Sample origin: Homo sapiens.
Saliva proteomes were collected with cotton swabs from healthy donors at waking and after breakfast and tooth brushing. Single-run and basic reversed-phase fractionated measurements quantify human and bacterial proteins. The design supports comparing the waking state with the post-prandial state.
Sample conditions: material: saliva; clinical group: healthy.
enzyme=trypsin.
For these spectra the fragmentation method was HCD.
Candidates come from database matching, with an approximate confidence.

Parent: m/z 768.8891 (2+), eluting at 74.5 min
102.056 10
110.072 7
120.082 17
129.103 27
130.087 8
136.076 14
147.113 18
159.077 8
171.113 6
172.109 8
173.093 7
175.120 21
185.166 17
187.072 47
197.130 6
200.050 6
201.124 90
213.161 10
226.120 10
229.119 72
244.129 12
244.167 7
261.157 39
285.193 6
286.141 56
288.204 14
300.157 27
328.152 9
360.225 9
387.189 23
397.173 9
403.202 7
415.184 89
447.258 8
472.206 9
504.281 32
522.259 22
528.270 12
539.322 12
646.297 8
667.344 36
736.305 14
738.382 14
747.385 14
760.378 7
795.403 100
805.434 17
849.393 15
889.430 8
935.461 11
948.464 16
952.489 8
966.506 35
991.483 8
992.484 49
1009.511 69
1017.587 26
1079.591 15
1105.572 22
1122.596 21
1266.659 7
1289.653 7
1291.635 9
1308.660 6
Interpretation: DLGEIGR[+0.9840]GAYGSVNK
Estimated confidence: almost certain
Formula: C65H105N19O24
Bonds covered: 13 of 14
Protein match: Dual specificity mitogen-activated protein kinase kinase 4 (MAP2K4, P45985)
Position in protein: 104-118
Order not fixed by the main ion series: D1-L2
Ions assigned: y1 +K at 147.113, y2 +N at 261.157, y3 +V at 360.225, y4 +S at 447.258, y5 +G at 504.281, y6 +Y at 667.344, y7 +A at 738.382, y8 +G at 795.403, y9 +R[+0.9840] at 952.489, y10 +G at 1009.511, y11 +I at 1122.596, y13 +GE at 1308.660, b2 +DL at 229.119, b3 +G at 286.141, b4 +E at 415.184, b5 +I at 528.270, y1-H2O at 129.103, y1-NH3 at 130.087, y2-NH3 at 244.129, y9-NH3 at 935.461, y10-NH3 at 992.484, y11-NH3 at 1105.572, y13-NH3 at 1291.635, b4-H2O at 397.173, a2 at 201.124, a4 at 387.189, prec-NH3++ at 760.378, GE-CO internal at 159.077, LG internal at 171.113, GE internal at 187.072, LGE internal at 300.157, imm(E) at 102.056, imm(Y) at 136.076